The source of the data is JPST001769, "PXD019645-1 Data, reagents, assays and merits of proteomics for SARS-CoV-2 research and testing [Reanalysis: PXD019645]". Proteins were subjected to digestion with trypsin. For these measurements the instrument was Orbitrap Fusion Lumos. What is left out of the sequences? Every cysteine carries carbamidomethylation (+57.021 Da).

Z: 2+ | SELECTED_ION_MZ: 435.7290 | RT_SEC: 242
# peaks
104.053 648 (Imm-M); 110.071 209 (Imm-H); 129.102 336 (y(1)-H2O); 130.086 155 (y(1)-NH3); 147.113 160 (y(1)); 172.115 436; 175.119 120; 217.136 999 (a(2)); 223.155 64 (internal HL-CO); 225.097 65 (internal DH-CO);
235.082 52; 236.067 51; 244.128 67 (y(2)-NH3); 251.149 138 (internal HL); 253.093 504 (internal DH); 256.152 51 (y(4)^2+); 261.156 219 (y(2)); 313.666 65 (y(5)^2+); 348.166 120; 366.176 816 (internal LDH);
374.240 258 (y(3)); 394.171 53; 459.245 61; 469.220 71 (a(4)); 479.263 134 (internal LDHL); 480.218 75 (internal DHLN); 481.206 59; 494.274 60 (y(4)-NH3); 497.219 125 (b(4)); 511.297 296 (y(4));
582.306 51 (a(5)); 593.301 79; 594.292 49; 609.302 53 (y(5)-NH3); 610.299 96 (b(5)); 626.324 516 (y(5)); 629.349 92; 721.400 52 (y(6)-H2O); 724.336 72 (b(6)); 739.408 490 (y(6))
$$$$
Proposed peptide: MLDHLNK, confident, 99%
Modifications: none; Formula: C37H63N11O11S; Theoretical neutral mass: 869.4429 Da; Mass error: +0.6 ppm; Share of listed intensity explained: 85%; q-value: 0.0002; Stretches of unproven order: none